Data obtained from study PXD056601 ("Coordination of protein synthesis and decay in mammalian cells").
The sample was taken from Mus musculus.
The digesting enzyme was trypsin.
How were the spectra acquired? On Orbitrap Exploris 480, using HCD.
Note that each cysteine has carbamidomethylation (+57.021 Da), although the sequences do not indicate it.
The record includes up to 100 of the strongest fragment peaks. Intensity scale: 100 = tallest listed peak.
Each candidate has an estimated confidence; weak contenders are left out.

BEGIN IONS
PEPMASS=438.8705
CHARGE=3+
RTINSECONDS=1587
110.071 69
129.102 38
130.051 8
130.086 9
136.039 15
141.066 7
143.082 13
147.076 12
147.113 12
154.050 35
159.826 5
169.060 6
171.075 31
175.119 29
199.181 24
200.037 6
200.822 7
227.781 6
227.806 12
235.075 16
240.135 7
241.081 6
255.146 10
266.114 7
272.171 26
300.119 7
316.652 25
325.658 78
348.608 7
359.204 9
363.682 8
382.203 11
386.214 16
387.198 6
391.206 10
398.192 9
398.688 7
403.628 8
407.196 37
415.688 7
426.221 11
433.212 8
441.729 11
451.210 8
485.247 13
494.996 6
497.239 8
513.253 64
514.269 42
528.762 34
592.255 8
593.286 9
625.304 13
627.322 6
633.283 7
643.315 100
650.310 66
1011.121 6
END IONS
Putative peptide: EESSTHREPSR (prob. 0.98)
Elemental formula: C51H83N19O22
Calculated mass: 1313.5960 Da
Error: -4.8 ppm
Explained intensity: 20%
Backbone bonds with an ion: 7 of 10
Residues whose order the peaks leave open: H6-E8, P9-S10
Explained peaks: 110.071 (immonium H) | 175.119 (y1) | 241.081 (b2-H2O) | 359.204 (y3) | 382.203 (y6-H2O^2+) | 391.206 (y6^2+) | 433.212 (y7-NH3^2+) | 441.729 (y7^2+) | 485.247 (y8^2+) | 528.762 (y9^2+) | 593.286 (y10^2+) | 627.322 (y5-NH3)